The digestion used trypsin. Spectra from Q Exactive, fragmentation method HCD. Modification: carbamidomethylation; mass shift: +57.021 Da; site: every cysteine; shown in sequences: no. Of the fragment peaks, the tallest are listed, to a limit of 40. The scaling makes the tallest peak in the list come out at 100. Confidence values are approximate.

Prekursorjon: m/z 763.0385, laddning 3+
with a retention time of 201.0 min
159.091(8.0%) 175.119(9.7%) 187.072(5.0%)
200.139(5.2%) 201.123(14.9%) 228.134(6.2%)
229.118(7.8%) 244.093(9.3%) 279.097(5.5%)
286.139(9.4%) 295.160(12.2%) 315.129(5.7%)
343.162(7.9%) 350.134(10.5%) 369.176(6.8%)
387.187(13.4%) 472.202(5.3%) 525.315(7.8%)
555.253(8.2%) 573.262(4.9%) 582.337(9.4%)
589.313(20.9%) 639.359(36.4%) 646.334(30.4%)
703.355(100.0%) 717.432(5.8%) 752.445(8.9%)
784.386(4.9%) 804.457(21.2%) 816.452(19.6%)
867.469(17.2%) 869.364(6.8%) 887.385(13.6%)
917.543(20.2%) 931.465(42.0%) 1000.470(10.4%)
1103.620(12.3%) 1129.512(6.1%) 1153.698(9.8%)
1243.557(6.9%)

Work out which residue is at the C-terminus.
Residue: arginine (R).

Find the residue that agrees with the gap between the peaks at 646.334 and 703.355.
A gap of 57.021 fits glycine (G), residue mass 57.021.

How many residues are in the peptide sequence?
The peptide is 21 residues long.

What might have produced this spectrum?
ADVTWDQAIENIDIGGPAM(ox)VR
Probability: 99%

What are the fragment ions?
* 703.355 = y(7)
* 931.465 = y(9)
* 639.359 = y(7)-CH4SO
* 646.334 = y(6)
* 589.313 = y(5)
* 867.469 = y(9)-CH4SO
* 201.123 = int VT
* 887.385 = b(8)
* 387.187 = b(4)
* 295.160 = y(5)^2+
* 1000.470 = b(9)
* 175.119 = y(1)
* 582.337 = y(6)-CH4SO
* 286.139 = b(3)
* 244.093 = int DQ
* 752.445 = y(8)-CH4SO
* 555.253 = b(5)-H2O
* 159.091 = immonium W
* 343.162 = int NID
* 525.315 = y(5)-CH4SO
* 229.118 = int ID
* 1243.557 = b(11)
* 369.176 = b(4)-H2O
* 228.134 = int NI
* 1129.512 = b(10)
* 315.129 = int DQA
* 472.202 = int ENID
* 200.139 = int NI-CO
* 187.072 = b(2)
* 573.262 = b(5)